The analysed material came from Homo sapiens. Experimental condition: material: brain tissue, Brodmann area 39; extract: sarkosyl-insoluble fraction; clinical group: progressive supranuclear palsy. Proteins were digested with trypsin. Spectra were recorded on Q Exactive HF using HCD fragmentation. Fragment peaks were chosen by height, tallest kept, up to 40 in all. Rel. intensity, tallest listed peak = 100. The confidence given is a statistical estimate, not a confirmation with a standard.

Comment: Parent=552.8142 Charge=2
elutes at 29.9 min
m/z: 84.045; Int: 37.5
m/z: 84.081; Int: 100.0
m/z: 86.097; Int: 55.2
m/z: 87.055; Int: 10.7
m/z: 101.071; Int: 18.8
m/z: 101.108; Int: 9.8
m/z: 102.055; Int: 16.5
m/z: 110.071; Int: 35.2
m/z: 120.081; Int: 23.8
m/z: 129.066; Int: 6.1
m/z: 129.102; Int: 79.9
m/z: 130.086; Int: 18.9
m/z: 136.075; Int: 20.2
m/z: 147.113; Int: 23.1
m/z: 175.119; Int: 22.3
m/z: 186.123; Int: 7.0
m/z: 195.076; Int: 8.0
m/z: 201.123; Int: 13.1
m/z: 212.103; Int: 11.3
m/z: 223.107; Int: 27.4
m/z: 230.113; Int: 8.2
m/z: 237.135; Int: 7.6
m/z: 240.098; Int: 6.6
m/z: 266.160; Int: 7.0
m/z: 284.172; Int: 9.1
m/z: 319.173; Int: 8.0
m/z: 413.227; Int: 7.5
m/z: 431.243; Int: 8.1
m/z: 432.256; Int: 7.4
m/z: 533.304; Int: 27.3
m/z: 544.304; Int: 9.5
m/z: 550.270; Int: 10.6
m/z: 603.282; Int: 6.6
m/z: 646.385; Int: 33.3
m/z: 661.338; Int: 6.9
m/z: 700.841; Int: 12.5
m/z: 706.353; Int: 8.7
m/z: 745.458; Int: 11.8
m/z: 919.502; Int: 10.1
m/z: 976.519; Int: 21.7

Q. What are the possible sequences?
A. SAGSRLTLSGR 85%

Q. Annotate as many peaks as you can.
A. 86.097 [immonium L/I]; 175.119 [y1]; 319.173 [y3]; 432.256 [y4]; 533.304 [y5]; 646.385 [y6]

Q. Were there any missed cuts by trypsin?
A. Count: 1. Location: after R5.